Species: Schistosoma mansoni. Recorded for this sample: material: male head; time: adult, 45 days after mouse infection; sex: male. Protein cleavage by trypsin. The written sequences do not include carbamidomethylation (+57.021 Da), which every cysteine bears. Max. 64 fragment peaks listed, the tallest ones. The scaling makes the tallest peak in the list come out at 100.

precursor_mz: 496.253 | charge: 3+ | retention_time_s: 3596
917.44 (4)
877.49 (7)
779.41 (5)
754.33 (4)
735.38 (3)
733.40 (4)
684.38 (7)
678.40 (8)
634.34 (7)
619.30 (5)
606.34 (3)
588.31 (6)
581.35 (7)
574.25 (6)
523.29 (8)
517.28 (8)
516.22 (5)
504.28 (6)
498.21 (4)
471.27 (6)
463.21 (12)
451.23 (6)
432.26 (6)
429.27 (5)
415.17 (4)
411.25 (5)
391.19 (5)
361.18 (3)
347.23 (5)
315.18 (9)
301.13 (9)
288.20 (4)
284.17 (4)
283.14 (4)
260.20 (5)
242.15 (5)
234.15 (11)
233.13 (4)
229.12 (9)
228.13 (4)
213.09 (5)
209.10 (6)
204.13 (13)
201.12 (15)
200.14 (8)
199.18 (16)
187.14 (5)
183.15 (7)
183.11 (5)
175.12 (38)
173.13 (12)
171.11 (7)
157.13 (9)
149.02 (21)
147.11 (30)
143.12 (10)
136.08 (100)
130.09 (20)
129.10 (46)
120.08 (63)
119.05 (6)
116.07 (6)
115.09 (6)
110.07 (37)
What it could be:
1. KGWVYVYQSGDGK (90%)
Molecular formula: C69H99N17O20; Cleavages seen: 6 of 12; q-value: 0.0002; Source protein: RPN13_C domain-containing protein (A0A5K4FC42); Residues: 41-53; Taxon: Schistosoma mansoni; Precursor neutral mass: 1485.737 Da; Residues the ladder does not order: K1-V4, Y7-Q8, S9-D11
Peak identities: {"y1": 147.11, "y2": 204.13, "y5": 463.21, "y7": 754.33, "b4": 471.27, "b5": 634.34, "b6": 733.40, "y1-H2O": 129.10, "y1-NH3": 130.09, "y6-NH3": 574.25, "a5": 606.34, "int VYQ": 391.19, "immonium Y": 136.08}